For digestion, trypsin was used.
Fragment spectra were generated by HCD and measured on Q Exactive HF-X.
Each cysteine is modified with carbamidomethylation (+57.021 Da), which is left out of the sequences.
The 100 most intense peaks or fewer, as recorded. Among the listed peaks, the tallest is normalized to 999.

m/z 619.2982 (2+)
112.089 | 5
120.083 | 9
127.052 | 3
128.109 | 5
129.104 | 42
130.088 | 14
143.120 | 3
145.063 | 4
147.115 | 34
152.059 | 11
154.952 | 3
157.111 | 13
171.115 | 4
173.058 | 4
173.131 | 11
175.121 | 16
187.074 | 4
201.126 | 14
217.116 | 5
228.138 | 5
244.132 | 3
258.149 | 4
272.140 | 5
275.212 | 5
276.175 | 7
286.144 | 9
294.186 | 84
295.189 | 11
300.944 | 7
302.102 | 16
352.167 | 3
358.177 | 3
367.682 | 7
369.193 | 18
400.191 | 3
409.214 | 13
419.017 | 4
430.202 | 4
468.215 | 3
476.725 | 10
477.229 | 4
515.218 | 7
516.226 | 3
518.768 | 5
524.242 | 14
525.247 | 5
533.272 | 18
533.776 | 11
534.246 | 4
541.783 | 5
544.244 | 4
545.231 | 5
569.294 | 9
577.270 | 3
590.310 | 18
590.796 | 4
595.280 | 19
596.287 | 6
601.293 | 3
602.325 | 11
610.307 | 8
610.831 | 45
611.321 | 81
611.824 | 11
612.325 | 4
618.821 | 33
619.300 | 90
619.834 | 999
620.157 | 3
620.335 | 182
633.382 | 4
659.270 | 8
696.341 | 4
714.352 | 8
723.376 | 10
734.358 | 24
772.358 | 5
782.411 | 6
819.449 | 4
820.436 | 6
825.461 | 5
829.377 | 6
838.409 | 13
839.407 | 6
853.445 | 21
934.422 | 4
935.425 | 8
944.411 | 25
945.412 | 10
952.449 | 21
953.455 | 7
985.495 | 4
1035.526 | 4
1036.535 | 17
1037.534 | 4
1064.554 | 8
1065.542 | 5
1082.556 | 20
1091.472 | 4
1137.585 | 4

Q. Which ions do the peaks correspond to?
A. imm(F) 120.083, y1-H2O 129.104, y1-NH3 130.088, a2 145.063, y1 147.115, b2 173.058, a3 258.149, y2-H2O 276.175, b3 286.144, y2 294.186, y2 M+1 295.189, int AN[+0.9840]D 302.102, int NDK 358.177, b4 400.191, y3 409.214, int DKAN[+0.9840] 430.202, y8-NH3++ 468.215, y8++ 476.725, y8++ M+1 477.229, b5 515.218, b5 M+1 516.226, y4 524.242, y4 M+1 525.247, y9++ 533.272, y9++ M+1 533.776, y5-H2O 577.270, y5 595.280, y5 M+1 596.287, p++ 619.300, b7-H2O 696.341, b7 714.352, y6 723.376, b8 829.377, y7 838.409, y7 M+1 839.407, y8-NH3 935.425, b9 944.411, b9 M+1 945.412, y8 952.449, y8 M+1 953.455, y9 1065.542, b10 1091.472

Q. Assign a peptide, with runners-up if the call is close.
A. GDINDKAN[+0.9840]DFK (99%)